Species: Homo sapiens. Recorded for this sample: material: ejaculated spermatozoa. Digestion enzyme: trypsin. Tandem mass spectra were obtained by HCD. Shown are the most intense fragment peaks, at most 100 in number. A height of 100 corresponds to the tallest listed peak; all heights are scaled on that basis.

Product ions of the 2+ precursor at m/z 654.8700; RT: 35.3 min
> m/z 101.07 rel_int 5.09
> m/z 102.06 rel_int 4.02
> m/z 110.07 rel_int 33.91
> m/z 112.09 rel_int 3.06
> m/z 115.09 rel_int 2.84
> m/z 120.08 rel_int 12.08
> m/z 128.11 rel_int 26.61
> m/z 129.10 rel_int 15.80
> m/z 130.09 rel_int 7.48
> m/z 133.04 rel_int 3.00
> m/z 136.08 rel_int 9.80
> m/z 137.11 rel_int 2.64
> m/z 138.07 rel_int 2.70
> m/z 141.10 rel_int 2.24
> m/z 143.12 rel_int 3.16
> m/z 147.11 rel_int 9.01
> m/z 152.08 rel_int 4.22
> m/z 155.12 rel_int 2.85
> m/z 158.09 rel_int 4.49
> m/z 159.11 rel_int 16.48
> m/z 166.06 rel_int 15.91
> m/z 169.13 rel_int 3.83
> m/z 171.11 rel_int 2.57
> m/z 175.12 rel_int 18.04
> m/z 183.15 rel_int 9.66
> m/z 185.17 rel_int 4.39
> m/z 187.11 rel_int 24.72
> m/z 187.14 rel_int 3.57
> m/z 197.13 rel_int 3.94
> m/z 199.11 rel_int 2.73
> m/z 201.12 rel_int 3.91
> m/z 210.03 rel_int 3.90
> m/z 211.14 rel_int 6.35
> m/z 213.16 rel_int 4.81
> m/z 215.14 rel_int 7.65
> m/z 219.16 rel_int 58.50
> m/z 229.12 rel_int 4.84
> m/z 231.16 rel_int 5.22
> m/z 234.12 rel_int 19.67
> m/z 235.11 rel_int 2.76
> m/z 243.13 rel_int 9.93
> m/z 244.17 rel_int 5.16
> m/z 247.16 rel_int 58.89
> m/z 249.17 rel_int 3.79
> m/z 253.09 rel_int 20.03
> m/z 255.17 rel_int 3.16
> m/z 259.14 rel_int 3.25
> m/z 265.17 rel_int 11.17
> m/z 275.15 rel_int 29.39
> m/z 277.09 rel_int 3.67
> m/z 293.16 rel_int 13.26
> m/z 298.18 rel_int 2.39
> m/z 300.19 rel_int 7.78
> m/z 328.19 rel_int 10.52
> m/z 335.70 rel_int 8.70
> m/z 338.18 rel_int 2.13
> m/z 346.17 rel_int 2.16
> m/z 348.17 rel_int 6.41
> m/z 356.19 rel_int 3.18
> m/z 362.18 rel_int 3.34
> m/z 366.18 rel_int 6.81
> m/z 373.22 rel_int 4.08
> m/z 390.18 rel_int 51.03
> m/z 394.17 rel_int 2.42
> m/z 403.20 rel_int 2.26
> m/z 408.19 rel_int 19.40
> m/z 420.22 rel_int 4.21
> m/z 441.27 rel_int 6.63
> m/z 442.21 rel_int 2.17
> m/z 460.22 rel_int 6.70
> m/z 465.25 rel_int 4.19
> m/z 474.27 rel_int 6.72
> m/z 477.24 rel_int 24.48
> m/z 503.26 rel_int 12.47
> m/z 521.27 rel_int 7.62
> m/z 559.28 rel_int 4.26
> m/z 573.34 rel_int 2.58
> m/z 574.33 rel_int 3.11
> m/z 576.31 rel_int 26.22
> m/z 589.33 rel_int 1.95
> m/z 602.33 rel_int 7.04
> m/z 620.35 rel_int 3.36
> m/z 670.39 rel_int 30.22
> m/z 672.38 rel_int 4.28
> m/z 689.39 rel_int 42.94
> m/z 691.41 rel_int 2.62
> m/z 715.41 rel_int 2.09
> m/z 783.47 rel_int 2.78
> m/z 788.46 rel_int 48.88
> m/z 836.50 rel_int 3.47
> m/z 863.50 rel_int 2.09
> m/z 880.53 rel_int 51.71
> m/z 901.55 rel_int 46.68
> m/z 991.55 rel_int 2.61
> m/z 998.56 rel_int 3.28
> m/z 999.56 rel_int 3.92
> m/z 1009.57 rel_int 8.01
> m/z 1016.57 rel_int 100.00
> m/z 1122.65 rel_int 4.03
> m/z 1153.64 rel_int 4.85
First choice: (ac)-IHDIVLVGGSTR
Certainty: 50%
Other contenders: (ac)-IHDLVLVGGSTR 50%
Mass alone cannot separate the I and L versions.
Neutral mass: 1307.725 Da
Annotated peaks for the first candidate: 110.07 imm H, 112.09 imm R-NH3, 128.11 a1, 158.09 y1-NH3, 175.12 y1, 185.17 int IV-CO, 201.12 int DI-CO, 213.16 int IV, 229.12 int DI, 253.09 int HD, 259.14 y2-NH3, 265.17 a2, 275.15 b2-H2O, 293.16 b2, 328.19 int DIV, 346.17 y3-NH3, 366.18 int HDI, 390.18 b3-H2O, 403.20 y4-NH3, 408.19 b3, 420.22 y4, 441.27 int DIVL, 460.22 y5-NH3, 465.25 int HDIV, 477.24 y5, 503.26 b4-H2O, 521.27 b4, 559.28 y6-NH3, 576.31 y6, 602.33 b5-H2O, 620.35 b5, 689.39 y7, 715.41 b6-H2O, 788.46 y8, 901.55 y9, 998.56 y10-H2O, 999.56 y10-H2O isotope, 1016.57 y10, 1153.64 y11